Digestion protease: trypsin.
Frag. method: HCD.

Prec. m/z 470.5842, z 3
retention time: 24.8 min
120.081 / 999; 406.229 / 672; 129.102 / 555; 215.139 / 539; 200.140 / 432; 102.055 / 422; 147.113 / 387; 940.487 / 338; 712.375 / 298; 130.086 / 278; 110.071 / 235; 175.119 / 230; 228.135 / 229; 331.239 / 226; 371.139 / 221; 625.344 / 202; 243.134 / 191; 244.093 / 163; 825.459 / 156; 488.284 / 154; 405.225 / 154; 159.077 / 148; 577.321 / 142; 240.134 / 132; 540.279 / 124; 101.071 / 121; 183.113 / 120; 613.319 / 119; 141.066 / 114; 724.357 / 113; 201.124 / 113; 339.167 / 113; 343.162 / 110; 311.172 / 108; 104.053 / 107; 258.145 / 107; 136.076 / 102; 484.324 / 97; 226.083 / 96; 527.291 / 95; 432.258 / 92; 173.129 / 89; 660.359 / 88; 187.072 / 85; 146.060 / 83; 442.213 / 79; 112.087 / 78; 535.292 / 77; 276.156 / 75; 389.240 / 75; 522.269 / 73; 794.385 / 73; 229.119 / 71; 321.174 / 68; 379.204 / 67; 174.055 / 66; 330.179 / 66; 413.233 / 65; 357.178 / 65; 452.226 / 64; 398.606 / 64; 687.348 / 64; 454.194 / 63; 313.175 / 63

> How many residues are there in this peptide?
Residues: 12.

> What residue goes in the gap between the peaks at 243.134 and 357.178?
The peaks are 114.044 apart, matching asparagine (N) with residue mass 114.043.

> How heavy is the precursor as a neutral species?
1408.731 Da, found by subtracting 1.00728 from the m/z and multiplying the difference by 3.

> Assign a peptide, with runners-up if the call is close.
LENLDLSHNNLK - 99%

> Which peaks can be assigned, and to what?
102.06	imm(E)
110.07	imm(H)
129.10	y1-H2O
130.09	y1-NH3
147.11	y1
215.14	a2
243.13	b2
313.18	y5++
339.17	b3-H2O
343.16	NLD internal
357.18	b3
413.23	y7++
452.23	LSHN internal
488.28	y4
527.29	y9++
625.34	y5
712.38	y6
825.46	y7
940.49	y8

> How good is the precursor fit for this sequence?
Using the theoretical m/z of 470.5843, one obtains an error of -0.2 ppm.